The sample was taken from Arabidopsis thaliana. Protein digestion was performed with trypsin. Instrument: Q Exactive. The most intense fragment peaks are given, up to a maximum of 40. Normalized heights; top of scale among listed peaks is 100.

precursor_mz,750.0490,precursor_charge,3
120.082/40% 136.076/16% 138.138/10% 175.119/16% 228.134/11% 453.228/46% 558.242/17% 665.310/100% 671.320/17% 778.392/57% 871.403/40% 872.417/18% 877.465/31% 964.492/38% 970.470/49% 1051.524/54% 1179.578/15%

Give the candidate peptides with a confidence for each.
PTTEEIAEVVQSSVLPDMFR
How sure: confident

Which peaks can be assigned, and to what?
120.082 → imm(F)
175.119 → y1+
228.134 → internal-VQ
453.228 → y3+
558.242 → b5+
665.310 → y5+
671.320 → b6+
778.392 → y6+
871.403 → b8+
877.465 → y7+
964.492 → y8+
970.470 → b9+
1051.524 → y9+
1179.578 → y10+

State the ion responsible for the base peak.
The peak at m/z 665.310 is y5+: the last 5 residues (PDMFR), charge 1+.

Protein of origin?
Aconitate hydratase 3, mitochondrial (ACO3, Q9SIB9), residues 687 to 706; it is shared, with other genes numbering 2.

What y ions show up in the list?
y1, y3, y5, y6, y7, y8, y9 and y10.